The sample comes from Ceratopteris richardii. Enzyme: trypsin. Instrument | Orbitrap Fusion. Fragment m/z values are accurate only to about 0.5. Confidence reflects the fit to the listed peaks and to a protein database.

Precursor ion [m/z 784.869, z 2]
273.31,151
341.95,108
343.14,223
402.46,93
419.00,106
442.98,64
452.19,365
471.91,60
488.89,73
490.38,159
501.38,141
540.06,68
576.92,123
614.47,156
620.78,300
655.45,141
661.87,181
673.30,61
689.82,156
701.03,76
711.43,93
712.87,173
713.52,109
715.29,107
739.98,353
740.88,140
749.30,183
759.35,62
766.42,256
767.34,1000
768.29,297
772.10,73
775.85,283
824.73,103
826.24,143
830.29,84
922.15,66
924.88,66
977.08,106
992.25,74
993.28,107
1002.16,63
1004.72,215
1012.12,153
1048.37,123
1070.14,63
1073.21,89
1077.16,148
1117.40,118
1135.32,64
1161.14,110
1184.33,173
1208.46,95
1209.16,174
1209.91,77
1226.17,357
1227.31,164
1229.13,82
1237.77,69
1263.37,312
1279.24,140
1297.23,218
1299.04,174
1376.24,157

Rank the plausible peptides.
1. ATSSSSQSQQSFAPR [99%]

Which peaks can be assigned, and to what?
{"b12": 1226.17, "p-H2O^2+": 775.85, "y3": 343.14, "b13": 1297.23, "y14^2+": 749.30, "b12 M+1": 1227.31, "y12^2+": 655.45, "y5": 576.92, "y9": 1048.37, "y10-H2O": 1117.40, "b12-H2O": 1208.46, "b10": 992.25, "y10": 1135.32, "y4-H2O": 471.91}

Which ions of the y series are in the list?
y3, y5, y9, y10, y12 and y14.

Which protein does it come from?
MPBQ/MBSQ family SAM-binding methyltransferase profile domain-containing protein (KP509_29G015600, A0A8T2R500), residues 70 to 84.